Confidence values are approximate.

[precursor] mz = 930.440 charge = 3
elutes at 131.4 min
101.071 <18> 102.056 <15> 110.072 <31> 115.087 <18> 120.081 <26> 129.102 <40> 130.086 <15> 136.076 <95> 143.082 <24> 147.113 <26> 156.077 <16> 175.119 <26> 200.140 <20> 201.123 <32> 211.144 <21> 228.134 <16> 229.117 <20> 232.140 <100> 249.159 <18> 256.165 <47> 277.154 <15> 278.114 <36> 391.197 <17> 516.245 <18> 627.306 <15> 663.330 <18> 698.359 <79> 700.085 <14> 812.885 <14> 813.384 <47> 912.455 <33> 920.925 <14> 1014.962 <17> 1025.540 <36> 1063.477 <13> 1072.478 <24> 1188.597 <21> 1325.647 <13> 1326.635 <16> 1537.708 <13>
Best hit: AAIYNIDTSSESPDHYLVDHTLDGR
Estimated confidence: 99%
Mods: none; Monoisotopic mass: 2788.2940 Da; Backbone bonds with an ion: 14 of 24; Source protein: Fatty acid synthase (FASN, P49327); Residues: 859-883; Protein's organism: Homo sapiens; Precursor neutral mass: 2788.298 Da; Order taken from the database: Y4-I6, T8-S9, S10-E11, S12-D14, H20-D23
Marked peaks:
102.056,imm(E)
110.072,imm(H)
115.087,a2
136.076,imm(Y)
143.082,b2
175.119,y1
200.140,internal NI-CO
201.123,internal ID-CO
228.134,internal NI
229.117,internal ID
232.140,y2
249.159,internal IY-CO
256.165,b3
277.154,internal IY
278.114,internal YN
391.197,internal IYN
516.245,b5-NH3
663.330,y11^2+
698.359,y6
812.885,y14^2+
813.384,y7
912.455,y8
920.925,y16^2+
1014.962,y18^2+
1025.540,y9
1063.477,y19-H2O^2+
1072.478,y19^2+
1188.597,y10
1325.647,y11

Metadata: The sample was taken from Homo sapiens. Experimental condition: strain: ZR-75-1; material: cultured breast cancer cells; health: breast carcinoma cell line; method: label-free LC-MS/MS, Q Exactive. How were the ions fragmented? By HCD.